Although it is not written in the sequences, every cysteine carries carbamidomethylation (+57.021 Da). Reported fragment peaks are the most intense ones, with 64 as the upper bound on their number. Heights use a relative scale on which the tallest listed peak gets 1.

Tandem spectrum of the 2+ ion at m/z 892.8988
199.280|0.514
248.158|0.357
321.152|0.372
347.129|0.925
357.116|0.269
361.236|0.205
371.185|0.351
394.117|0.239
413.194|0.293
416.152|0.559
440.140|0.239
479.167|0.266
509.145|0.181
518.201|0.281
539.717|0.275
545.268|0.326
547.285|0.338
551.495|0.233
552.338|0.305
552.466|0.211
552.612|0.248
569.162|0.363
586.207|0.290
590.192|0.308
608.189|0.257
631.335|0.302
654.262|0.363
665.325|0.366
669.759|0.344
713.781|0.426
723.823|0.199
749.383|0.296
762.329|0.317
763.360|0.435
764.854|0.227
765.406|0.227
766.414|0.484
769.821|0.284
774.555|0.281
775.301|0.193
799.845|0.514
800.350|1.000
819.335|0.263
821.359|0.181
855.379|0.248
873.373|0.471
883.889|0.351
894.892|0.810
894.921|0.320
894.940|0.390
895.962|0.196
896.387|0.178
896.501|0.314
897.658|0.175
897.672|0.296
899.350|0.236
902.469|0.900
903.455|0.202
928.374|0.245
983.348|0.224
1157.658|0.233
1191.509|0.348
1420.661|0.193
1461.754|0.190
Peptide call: SVCCTFQHFQELTK
Confidence: 90%
Other contenders: none
Modifications: only the fixed ones
Chemical formula: C77H117N21O24S2
Calculated monoisotopic mass: 1783.8022 Da
Precursor mass error: -10.7 ppm
Share of listed intensity explained: 12%
Cleavages seen: 4 of 13
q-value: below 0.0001
Observed mass: 1783.783 Da
Order not shown by the fragments: S1-V2, C3-Q7, F9-L12, T13-K14
Identified fragments:
- 248.158: y2
- 765.406: y6
- 902.469: y7
- 799.845: y12(2+)
- 1420.661: y11-H2O
- 883.889: precursor-H2O(2+)

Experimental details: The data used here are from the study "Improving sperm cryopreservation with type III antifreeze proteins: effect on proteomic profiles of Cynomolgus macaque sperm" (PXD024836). Digestion was done with trypsin. Mass spectrometer used: timsTOF Pro.